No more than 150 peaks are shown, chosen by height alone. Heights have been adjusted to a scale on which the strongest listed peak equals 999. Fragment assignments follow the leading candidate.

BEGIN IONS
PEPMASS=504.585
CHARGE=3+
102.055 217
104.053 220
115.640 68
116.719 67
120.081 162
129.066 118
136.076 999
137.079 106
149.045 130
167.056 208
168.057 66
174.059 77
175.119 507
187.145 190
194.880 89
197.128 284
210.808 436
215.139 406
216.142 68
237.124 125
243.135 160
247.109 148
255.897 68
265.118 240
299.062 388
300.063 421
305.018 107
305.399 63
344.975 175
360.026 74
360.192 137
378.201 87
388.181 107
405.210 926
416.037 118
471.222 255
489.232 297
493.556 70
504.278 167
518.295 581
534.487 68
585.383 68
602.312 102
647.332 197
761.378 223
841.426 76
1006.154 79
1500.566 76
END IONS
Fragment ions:
- y1 +R, 175.119
- y3 +TE, 405.210
- y4 +L, 518.295
- y5 +E, 647.332
- y6 +N, 761.378
- b2 +EI, 243.135
- b3-H2O, 388.181
- b4-H2O, 489.232
- b5-H2O, 602.312
- a1, 102.055
- a2, 215.139
- a3, 378.201
- int YT-CO, 237.124
- int YT-H2O, 247.109
- int YT, 265.118
- immonium M, 104.053
- immonium Y, 136.076
- immonium Y M+1, 137.079
- a2 M+1, 216.142
Interpretation: EIYTLMNELTER
Reliability: 0.99
Alternative assignments: none in contention
Modified residues: none | Molecular formula: C65H106N16O23S | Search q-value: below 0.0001 | Protein match: Ribose import ATP-binding protein RbsA (rbsA, P36947) | Species: Bacillus subtilis | Order not fixed by the main ion series: E1-I2, Y3-M6, T10-E11

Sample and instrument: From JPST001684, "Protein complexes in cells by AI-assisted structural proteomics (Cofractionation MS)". The analysed material came from Bacillus subtilis subsp. subtilis str. 168. Sample details: strain: 168. Protease used: trypsin. Acquisition instrument: Q Exactive.